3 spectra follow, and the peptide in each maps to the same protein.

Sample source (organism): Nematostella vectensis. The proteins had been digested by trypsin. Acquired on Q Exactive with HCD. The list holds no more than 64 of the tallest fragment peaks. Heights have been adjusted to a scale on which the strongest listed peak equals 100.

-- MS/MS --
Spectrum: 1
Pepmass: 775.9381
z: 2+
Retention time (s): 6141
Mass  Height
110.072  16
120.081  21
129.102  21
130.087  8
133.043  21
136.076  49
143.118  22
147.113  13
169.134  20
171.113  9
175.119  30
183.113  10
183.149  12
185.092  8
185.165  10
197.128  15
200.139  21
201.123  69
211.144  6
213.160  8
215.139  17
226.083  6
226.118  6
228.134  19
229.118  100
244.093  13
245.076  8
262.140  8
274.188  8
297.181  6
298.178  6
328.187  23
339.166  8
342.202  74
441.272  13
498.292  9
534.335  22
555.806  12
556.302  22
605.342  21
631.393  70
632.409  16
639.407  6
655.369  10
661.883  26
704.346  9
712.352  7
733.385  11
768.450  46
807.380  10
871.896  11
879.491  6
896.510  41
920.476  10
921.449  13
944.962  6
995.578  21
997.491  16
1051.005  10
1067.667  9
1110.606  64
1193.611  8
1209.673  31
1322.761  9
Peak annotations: 175.119 y1, 274.188 y2, 534.335 y4, 631.393 y5, 768.450 y6, 896.510 y7, 995.578 y8, 498.292 y8++, 1110.606 y9, 555.806 y9++, 1209.673 y10, 605.342 y10++, 1322.761 y11, 661.883 y11++, 229.118 b2, 342.202 b3, 441.272 b4, 556.302 b5, 655.369 b6, 920.476 b8, 879.491 y7-NH3, 201.123 a2, 185.165 LV-CO internal, 200.139 VQ-CO internal, 213.160 LV internal, 228.134 VQ internal, 328.187 LVD internal, 110.072 Imm-H, 120.081 Imm-F
Plausible peptides:
1. DILVDVQHPFIVR [99%]

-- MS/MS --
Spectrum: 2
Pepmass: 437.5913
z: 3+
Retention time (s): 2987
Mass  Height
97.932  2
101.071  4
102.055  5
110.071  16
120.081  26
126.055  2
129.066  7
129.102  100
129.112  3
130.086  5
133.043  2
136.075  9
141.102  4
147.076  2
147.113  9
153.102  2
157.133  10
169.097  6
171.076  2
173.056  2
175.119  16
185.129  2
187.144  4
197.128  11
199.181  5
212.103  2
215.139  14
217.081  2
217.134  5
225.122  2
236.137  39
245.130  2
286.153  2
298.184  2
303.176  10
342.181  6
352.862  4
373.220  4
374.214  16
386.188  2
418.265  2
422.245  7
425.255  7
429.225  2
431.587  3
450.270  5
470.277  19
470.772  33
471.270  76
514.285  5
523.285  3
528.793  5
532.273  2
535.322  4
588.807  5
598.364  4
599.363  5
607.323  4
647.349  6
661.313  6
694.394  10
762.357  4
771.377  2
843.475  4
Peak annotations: 175.119 y1, 303.176 y3, 374.214 y4, 471.270 y5, 236.137 y5++, 599.363 y6, 843.475 y8, 422.245 y8++, 470.772 y9++, 286.153 y3-NH3, 225.122 b2-H2O, 450.270 b4-H2O, 694.394 b6-H2O, 102.055 a1, 215.139 a2, 431.587 p-H2O+++, 101.071 AG-CO internal, 129.066 AG internal, 141.102 PA-CO internal, 169.097 PA internal, 217.134 PF-CO internal, 245.130 PF internal, 342.181 PPF internal, 470.277 KPPF internal, 120.081 Imm-F, 129.112 Imm-R
Plausible peptides:
1. EIKPPFKPAAGR [99%]

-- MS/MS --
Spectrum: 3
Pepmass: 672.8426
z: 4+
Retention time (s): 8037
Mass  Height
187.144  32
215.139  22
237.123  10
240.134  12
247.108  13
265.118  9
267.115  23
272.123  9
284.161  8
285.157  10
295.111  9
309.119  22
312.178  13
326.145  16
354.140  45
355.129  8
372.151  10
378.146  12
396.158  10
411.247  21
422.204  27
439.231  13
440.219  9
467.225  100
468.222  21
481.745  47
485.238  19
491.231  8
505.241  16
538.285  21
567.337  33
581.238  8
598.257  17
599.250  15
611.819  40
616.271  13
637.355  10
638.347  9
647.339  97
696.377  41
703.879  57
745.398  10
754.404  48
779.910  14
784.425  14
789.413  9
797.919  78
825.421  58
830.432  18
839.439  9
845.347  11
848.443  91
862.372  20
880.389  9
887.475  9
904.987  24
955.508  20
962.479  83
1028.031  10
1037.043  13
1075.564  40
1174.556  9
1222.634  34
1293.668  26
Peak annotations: 312.178 y2, 411.247 y3, 567.337 y5, 696.377 y6, 825.421 y7, 962.479 y8, 481.745 y8++, 1075.564 y9, 538.285 y9++, 1222.634 y10, 611.819 y10++, 1293.668 y11, 647.339 y11++, 703.879 y12++, 754.404 y13++, 797.919 y14++, 848.443 y15++, 904.987 y16++, 955.508 y17++, 1037.043 y18++, 372.151 b4, 485.238 b5, 616.271 b6, 880.389 b8, 745.398 y13-H2O++, 789.413 y14-NH3++, 839.439 y15-H2O++, 1028.031 y18-H2O++, 354.140 b4-H2O, 355.129 b4-NH3, 467.225 b5-H2O, 599.250 b6-NH3, 862.372 b8-H2O, 187.144 TL-CO internal, 215.139 TL internal, 237.123 YT-CO internal, 247.108 YT-H2O internal, 265.118 YT internal, 267.115 MY-CO internal, 285.157 GNI internal, 295.111 MY internal, 378.146 MYT-H2O internal, 396.158 MYT internal
Plausible peptides:
1. EAGNIMYTLTSTIAFLHEEGVVHR [99%]

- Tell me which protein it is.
  non-specific serine/threonine protein kinase (NEMVEDRAFT_v1g135493, A7SWM6).

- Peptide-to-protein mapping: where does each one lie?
  DILVDVQHPFIVR (61-73), EIKPPFKPAAGR (279-290), EAGNIMYTLTSTIAFLHEEGVVHR (449-472).

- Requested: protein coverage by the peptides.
  8%, that is 49 of 589 residues.